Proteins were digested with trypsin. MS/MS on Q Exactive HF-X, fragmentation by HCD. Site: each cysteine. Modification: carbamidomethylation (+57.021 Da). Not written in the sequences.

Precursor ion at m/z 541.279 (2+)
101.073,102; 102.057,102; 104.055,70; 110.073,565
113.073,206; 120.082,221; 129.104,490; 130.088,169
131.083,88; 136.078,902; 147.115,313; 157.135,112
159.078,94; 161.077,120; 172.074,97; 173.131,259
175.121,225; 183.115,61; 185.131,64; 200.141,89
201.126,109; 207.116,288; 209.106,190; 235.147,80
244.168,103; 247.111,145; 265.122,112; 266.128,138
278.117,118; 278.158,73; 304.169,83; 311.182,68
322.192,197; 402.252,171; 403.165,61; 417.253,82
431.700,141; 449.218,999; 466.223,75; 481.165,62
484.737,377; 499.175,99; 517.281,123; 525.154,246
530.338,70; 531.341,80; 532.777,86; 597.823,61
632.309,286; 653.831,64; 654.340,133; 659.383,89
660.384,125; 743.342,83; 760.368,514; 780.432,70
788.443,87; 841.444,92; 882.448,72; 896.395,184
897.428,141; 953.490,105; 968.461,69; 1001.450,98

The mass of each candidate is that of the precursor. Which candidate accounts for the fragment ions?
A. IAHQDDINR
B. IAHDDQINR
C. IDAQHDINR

IAHQDDINR, option A. The matched b and y ions number 11 for A, 9 for B and 6 for C.

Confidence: 0.99
Ions assigned: 101.073 [Q immonium] | 110.073 [H immonium] | 157.135 [a2] | 175.121 [y1] | 185.131 [b2] | 322.192 [b3] | 402.252 [y3] | 449.218 [y7++] | 484.737 [y8++] | 517.281 [y4] | 632.309 [y5] | 743.342 [y6-NH3] | 760.368 [y6] | 897.428 [y7] | 968.461 [y8]